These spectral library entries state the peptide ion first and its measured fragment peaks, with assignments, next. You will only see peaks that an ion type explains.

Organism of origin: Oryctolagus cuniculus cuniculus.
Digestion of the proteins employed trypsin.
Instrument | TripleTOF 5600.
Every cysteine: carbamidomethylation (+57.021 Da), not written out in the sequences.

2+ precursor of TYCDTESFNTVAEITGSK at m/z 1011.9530
237.124 / 100 a2
392.212 / 48 y4
705.383 / 43 y7
359.102 / 31 internal CDT-H2O
377.112 / 28 internal CDT
276.065 / 28 internal CD
291.167 / 24 y3
634.339 / 22 y6
1253.624 / 20 y12
136.075 / 20 imm. Y
505.302 / 19 y5
133.044 / 17 imm. C(cam)
1019.532 / 16 y10
905.496 / 16 y9
1166.627 / 15 y11
265.119 / 14 b2
129.103 / 13 y1-H2O
234.145 / 12 y2
198.088 / 10 internal NT-H2O
1382.678 / 10 y13
540.172 / 10 b4
439.131 / 9 internal YCD
374.203 / 8 y4-H2O
804.446 / 8 y8
217.081 / 8 internal DT
147.112 / 8 y1
216.099 / 8 internal NT
450.194 / 8 internal SFNT
247.112 / 7 b2-H2O
248.071 / 7 internal CD-CO
Confidence: secure

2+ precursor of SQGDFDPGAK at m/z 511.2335
372.227 / 100 y4
275.176 / 13 y3
218.150 / 11 y2
634.307 / 10 y6
216.100 / 8 b2
120.078 / 6 imm. F
917.389 / 4 y9-NH3
Confidence: secure

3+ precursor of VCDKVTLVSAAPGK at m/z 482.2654
301.188 / 100 y3
530.294 / 44 y6
372.224 / 31 y4
204.131 / 24 y2
629.352 / 19 y7
503.228 / 15 b4
703.348 / 14 b6
584.295 / 12 b5-H2O
485.226 / 11 b4-H2O
260.106 / 11 b2
404.159 / 10 internal CDK
602.292 / 9 b5
276.067 / 8 internal CD
443.268 / 8 y5
186.126 / 7 y2-H2O
426.239 / 7 y5-NH3
213.159 / 6 internal LV
283.176 / 5 y3-H2O
798.406 / 5 b7-H2O
314.207 / 5 internal VTL
685.339 / 5 b6-H2O
942.553 / 5 y10
843.481 / 4 y9
Confidence: secure